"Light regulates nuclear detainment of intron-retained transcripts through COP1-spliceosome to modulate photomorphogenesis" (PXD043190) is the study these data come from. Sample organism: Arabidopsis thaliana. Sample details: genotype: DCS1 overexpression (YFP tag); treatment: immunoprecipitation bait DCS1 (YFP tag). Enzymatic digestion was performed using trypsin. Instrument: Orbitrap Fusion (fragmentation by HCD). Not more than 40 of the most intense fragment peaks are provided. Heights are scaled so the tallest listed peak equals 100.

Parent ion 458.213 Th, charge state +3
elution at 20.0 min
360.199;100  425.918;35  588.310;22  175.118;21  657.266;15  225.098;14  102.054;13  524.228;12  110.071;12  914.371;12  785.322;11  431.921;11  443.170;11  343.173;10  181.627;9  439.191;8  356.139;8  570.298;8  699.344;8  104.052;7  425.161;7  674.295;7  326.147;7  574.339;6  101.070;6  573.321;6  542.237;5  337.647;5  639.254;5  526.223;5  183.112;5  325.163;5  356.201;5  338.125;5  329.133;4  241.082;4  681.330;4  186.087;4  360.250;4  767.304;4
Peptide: MSHSVDQEVGQR, probability 0.99
Modified residues: none; Matched intensity: 74%; Cleavages seen: 8 of 11
Ion assignments:
360.199;100(y3)  425.918;35(unassigned)  588.310;22(y5)  175.118;21(y1)  657.266;15(b6)  225.098;14(internal SH)  102.054;13(E immonium)  524.228;12(b5-H2O)  110.071;12(H immonium)  914.371;12(b8)  785.322;11(b7)  431.921;11(unassigned)  443.170;11(b4)  343.173;10(y3-NH3)  181.627;9(unassigned)  439.191;8(internal HSVD)  356.139;8(b3)  570.298;8(y5-H2O)  699.344;8(y6-NH3)  104.052;7(M immonium)  425.161;7(b4-H2O)  674.295;7(unassigned)  326.147;7(unassigned)  574.339;6(unassigned)  101.070;6(Q immonium)  573.321;6(unassigned)  542.237;5(b5)  337.647;5(unassigned)  639.254;5(b6-H2O)  526.223;5(unassigned)  183.112;5(unassigned)  325.163;5(unassigned)  356.201;5(unassigned)  338.125;5(b3-H2O)  329.133;4(b6++)  241.082;4(unassigned)  681.330;4(unassigned)  186.087;4(internal GQ)  360.250;4(unassigned)  767.304;4(b7-H2O)